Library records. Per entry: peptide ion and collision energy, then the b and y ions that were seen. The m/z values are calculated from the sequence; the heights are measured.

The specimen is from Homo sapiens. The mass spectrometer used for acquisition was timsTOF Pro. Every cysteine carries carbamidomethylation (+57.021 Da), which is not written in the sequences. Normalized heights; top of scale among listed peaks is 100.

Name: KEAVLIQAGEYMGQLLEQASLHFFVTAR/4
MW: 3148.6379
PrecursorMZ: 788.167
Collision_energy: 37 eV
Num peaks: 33
329.1819 20 b3
347.2037 32 y3
391.7422 61 b7 2+
520.2928 56 b10 2+
539.2957 78 y9 2+
541.3344 72 b5
593.3406 41 y5
601.8244 43 b11 2+
638.8435 38 y11 2+
654.4185 53 b6
703.3647 69 y12 2+
740.4090 58 y6
759.8847 62 b14 2+
759.9068 37 y13 2+
782.4771 85 b7
816.4267 100 b15 2+
816.4489 30 y14 2+
853.5142 37 b8
877.4679 29 y7
908.9889 75 y16 2+
910.5356 29 b9
937.4901 34 b17 2+
974.5091 50 y17 2+
990.5519 21 y8
1039.5782 50 b10
1056.0408 34 y18 2+
1077.5840 29 y9
1148.6211 28 y10
1149.0728 35 y20 2+
1202.6416 41 b11
1276.6797 16 y11
1405.7223 25 y12
1518.8064 11 y13

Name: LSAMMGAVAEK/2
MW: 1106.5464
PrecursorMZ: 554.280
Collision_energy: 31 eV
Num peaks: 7
347.1925 85 y3
446.2609 94 y4
574.3195 89 y6
705.3600 66 y7
836.4005 79 y8
907.4376 60 y9
994.4696 100 y10

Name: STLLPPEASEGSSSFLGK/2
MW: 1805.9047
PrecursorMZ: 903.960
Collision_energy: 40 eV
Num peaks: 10
302.1711 100 b3
415.2551 34 b4
464.2867 40 y4
512.3079 51 b5
738.4033 5 b7
809.4404 33 b8
998.4789 27 y10
1082.5364 22 b11
1295.6113 24 y13
1392.6642 39 y14

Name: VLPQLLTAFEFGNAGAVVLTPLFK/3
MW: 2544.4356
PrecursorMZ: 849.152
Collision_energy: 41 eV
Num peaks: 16
294.1812 71 y2
494.3155 69 y9 2+
504.3181 57 y4
551.3552 55 b5
605.3657 41 y5
718.4498 98 y6
817.5182 94 y7
836.5240 50 b8
916.5866 91 y8
983.5924 55 b9
987.6237 37 y9
1044.6451 100 y10
1112.6350 75 b10
1115.6823 35 y11
1167.1488 41 y22 2+
1259.7035 34 b11

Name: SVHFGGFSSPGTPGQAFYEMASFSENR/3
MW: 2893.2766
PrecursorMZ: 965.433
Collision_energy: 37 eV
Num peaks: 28
289.1619 67 y2
505.2365 82 y4
581.2698 62 b12 2+
652.3049 60 y5
722.3362 91 b15 2+
732.3464 26 b7
739.3369 31 y6
757.8548 65 b16 2+
810.3741 62 y7
818.8566 39 y14 2+
819.3784 51 b8
831.3890 87 b17 2+
867.3831 54 y15 2+
906.4105 58 b9
912.9207 66 b18 2+
941.4146 46 y8
977.4420 74 b19 2+
994.9440 59 y18 2+
1038.4600 100 y19 2+
1042.9622 43 b20 2+
1060.4846 41 b11
1070.4572 14 y9
1081.9761 36 y20 2+
1161.5323 13 b12
1233.5205 31 y10
1315.6066 31 b14
1380.5889 56 y11
1514.7023 46 b16

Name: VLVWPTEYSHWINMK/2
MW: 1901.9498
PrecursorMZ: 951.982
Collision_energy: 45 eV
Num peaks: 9
312.2282 100 b3
392.1962 55 y3
498.3075 52 b4
595.3602 65 b5
691.3596 48 y5
696.4079 58 b6
828.4185 26 y6
915.4506 62 y7
1405.6569 25 y11

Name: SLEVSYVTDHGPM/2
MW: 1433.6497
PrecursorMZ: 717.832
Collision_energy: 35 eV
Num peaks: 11
304.1326 52 y3
330.1660 36 b3
429.2344 66 b4
516.2664 63 b5
556.2184 8 y5
657.2661 100 y6
756.3345 90 y7
919.3978 57 y8
1006.4299 90 y9
1105.4983 47 y10
1234.5409 46 y11

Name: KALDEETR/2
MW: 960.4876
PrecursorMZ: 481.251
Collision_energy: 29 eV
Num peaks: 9
276.1666 55 y2
313.2234 55 b3
405.2092 100 y3
534.2518 54 y4
649.2787 74 y5
686.3356 75 b6
762.3629 83 y6
787.3832 76 b7
833.4000 82 y7

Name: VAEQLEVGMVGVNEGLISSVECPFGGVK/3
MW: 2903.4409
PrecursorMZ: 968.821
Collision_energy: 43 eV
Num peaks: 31
300.1554 40 b3
303.2027 57 y3
360.2242 27 y4
428.2140 35 b4
507.2926 31 y5
540.2631 97 y10 2+
541.2980 40 b5
583.7792 35 y11 2+
604.3453 37 y6
640.3212 42 y12 2+
670.3406 100 b6
696.8632 38 y13 2+
725.3740 11 y14 2+
764.3760 37 y7
769.4091 73 b7
826.4305 40 b8
846.9167 42 y16 2+
893.4186 38 y8
896.4509 39 y17 2+
924.9617 18 y18 2+
957.4710 16 b9
992.4870 36 y9
1056.5394 44 b10
1079.5190 46 y10
1113.5609 22 b11
1166.5510 50 y11
1212.6293 20 b12
1279.6351 31 y12
1392.7191 29 y13
1455.7148 10 b14
1512.7363 22 b15

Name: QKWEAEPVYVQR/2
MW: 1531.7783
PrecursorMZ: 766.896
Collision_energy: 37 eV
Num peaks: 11
303.1775 100 y2
443.2401 53 b3
565.3093 88 y4
572.2827 67 b4
761.4305 76 y6
772.3624 73 b6
890.4730 65 y7
961.5101 88 y8
1090.5527 84 y9
1230.6154 8 b10
1276.6321 45 y10

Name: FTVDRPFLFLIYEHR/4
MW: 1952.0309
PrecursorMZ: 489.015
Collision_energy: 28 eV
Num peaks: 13
249.1234 71 b2
302.6455 88 y4 2+
312.1779 40 y2
441.2205 100 y3
489.2638 31 y7 2+
604.2838 83 y4
716.3726 71 b6
717.3679 40 y5
830.4519 56 y6
976.5251 21 b8
977.5203 49 y7
1090.6044 23 y8
1123.5935 53 b9

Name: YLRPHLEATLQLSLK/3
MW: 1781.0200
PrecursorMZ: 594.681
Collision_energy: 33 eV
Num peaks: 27
334.1874 25 b5 2+
347.2289 26 y3
390.7294 34 b6 2+
433.2558 24 b3
455.2507 100 b7 2+
460.3130 32 y4
490.7693 30 b8 2+
530.3085 29 b4
541.2931 31 b9 2+
588.3715 16 y5
597.8351 28 b10 2+
661.8644 47 b11 2+
667.3674 33 b5
701.4556 41 y6
718.4064 29 b12 2+
753.4435 23 y13 2+
780.4515 15 b6
802.5033 32 y7
809.9856 13 y14 2+
873.5404 45 y8
909.4941 28 b7
980.5312 15 b8
1002.5830 39 y9
1081.5789 13 b9
1115.6670 5 y10
1194.6630 11 b10
1322.7216 16 b11

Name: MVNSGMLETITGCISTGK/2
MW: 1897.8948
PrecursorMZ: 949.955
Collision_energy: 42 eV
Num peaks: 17
305.1819 51 y3
392.2140 42 y4
432.1911 35 b4
489.2126 87 b5
620.2531 40 b6
665.3287 53 y6
722.3502 42 y7
733.3372 42 b7
823.3978 88 y8
862.3798 34 b8
936.4819 52 y9
963.4274 100 b9
1037.5295 47 y10
1166.5721 41 y11
1279.6562 37 y12
1410.6967 37 y13
1467.7181 55 y14